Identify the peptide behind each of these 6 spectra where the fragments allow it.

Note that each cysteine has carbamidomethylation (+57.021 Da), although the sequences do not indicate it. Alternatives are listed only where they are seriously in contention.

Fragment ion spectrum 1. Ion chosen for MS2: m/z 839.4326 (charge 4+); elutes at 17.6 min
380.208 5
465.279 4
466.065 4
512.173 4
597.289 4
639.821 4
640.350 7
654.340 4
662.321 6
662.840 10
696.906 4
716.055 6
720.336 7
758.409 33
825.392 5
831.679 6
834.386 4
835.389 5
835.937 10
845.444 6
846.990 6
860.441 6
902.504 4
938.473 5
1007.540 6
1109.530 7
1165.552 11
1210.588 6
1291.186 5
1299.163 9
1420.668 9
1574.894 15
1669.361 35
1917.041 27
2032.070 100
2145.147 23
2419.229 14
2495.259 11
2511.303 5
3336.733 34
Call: no reliable match

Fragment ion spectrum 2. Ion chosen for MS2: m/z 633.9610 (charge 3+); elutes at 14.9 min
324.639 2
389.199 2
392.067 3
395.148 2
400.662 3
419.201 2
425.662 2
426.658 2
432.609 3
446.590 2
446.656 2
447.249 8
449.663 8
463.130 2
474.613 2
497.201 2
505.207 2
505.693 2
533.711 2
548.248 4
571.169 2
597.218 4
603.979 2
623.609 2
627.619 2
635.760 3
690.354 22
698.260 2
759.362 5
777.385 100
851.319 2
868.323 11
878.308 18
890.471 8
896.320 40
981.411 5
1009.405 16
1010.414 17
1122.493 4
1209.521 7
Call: no confident match

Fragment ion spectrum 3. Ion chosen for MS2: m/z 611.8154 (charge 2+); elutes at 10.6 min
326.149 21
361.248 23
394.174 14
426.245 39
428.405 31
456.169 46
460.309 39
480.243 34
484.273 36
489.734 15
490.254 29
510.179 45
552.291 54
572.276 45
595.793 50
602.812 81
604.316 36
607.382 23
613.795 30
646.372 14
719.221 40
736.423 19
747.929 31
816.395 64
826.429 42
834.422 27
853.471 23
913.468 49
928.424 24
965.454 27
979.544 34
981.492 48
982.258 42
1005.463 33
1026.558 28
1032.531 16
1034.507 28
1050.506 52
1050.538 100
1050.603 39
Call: unknown

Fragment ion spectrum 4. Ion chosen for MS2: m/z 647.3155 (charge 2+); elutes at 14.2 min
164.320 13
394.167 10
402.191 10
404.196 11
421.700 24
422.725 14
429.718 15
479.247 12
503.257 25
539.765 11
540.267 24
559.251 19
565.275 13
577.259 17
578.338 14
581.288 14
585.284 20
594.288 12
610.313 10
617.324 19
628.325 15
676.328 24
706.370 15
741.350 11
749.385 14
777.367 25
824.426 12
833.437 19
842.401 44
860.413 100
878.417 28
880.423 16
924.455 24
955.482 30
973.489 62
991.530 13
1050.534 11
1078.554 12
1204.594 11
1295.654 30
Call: SQSLSRSNVASSA 40%
Fragment assignments:
y9: 878.417
y10: 991.530
y11: 1078.554
b8: 860.413
b12: 1204.594
y10-H2O: 973.489
b8-H2O: 842.401
b12-NH3++: 594.288

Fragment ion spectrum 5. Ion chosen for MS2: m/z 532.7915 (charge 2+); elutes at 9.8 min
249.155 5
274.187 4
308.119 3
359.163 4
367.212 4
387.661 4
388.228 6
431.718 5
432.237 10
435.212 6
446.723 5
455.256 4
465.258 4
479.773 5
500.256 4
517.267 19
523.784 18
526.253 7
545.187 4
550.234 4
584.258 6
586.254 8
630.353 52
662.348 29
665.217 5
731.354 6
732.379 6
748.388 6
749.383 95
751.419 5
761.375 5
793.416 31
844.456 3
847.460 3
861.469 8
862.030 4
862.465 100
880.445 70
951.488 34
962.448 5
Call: no confident match

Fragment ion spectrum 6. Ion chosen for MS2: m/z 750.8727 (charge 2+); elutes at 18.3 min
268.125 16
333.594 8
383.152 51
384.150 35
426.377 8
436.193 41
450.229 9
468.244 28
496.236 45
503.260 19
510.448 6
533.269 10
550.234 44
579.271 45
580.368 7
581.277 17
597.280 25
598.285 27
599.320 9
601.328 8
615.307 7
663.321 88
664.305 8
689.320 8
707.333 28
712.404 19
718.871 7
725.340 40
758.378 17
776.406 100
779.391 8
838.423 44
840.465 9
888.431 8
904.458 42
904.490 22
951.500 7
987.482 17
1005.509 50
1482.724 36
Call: ELIM[Oxidation]GEDPAQPRK at M+1 15% / DAVYTLSAM[Oxidation]TSGIR 15%
Fragment assignments, assuming the first:
b4: 503.260
b6: 689.320

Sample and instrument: Source species: Homo sapiens. The digesting enzyme was trypsin. Spectra were acquired by CID fragmentation; the instrument was timsTOF Pro.